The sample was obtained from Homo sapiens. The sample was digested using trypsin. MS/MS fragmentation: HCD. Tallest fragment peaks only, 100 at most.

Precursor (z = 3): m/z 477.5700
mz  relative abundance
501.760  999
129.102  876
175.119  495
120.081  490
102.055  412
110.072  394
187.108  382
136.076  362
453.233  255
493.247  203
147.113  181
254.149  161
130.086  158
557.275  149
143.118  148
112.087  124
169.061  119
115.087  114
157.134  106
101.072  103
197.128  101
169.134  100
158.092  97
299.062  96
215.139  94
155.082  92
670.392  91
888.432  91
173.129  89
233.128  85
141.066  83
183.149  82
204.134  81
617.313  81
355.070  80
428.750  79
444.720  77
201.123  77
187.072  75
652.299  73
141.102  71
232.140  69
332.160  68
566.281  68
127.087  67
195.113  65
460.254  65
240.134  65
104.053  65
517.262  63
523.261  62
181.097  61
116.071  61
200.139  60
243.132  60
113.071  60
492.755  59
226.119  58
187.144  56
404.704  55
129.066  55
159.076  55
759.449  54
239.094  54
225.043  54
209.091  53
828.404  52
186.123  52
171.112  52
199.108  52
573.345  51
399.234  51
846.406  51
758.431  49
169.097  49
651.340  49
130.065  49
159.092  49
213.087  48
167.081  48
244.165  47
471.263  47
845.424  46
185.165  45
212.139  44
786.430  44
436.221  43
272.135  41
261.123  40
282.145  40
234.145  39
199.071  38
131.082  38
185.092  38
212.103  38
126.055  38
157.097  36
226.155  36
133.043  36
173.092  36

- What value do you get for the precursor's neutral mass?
  With 1.00728 as the proton mass, (m/z − 1.00728) × 3 = 1429.688 Da.

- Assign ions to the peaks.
  175.119 y1 | 523.261 y4 | 652.299 y5 | 404.704 y6(2+) | 453.233 y7(2+) | 501.760 y8(2+) | 566.281 y9(2+) | 651.340 y11(2+) | 187.072 b2 | 158.092 y1-NH3 | 272.135 y2-NH3 | 888.432 y7-NH3 | 444.720 y7-NH3(2+) | 492.755 y8-H2O(2+) | 493.247 y8-NH3(2+) | 557.275 y9-H2O(2+) | 169.061 b2-H2O | 282.145 b3-H2O | 102.055 a1 | 159.076 a2 | 112.087 imm R-NH3 | 120.081 imm F

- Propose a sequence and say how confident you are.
  EGIEPPRESFNR, 90%

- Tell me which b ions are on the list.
  b2.

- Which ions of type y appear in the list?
  y1, y4, y5, y6, y7, y8, y9 and y11.